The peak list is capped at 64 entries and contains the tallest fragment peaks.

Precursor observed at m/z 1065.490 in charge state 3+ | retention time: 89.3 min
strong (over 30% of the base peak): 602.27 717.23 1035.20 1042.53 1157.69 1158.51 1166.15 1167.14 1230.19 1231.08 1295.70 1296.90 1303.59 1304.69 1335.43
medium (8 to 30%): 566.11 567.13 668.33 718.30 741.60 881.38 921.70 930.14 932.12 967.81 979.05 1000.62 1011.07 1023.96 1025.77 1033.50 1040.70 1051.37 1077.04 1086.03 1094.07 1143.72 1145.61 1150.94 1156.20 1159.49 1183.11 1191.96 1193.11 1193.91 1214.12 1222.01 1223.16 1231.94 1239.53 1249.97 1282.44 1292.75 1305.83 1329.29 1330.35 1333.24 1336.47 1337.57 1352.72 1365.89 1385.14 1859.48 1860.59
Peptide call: STFFNVLTNSQASAEN[Deamidated]FPFC[Carbamidomethyl]TIDPNESR, probability 0.50 / STFFNVLTNSQASAENFPFC[Carbamidomethyl]TIDPNESR at M+1, probability 0.15 / STFFNVLTNSQ[Deamidated]ASAENFPFC[Carbamidomethyl]TIDPNESR, probability 0.15
Ion assignments, taking the likeliest candidate: 602.27 = y5; 717.23 = y6; 1335.43 = y11; 1042.53 = y18²⁺; 1086.03 = y19²⁺; 1249.97 = y22²⁺; 979.05 = b18²⁺; 1183.11 = b21²⁺; 1296.90 = b23²⁺; 1033.50 = y18-H2O²⁺; 1077.04 = y19-H2O²⁺; 668.33 = y11²⁺ or a6; 1239.53 = b11 or b22²⁺; 718.30 = y6 13C; 1336.47 = y11 13C

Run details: Proteolytic enzyme: trypsin. Tandem mass spectra were obtained by CID. Fragment m/z values are accurate only to about 0.5.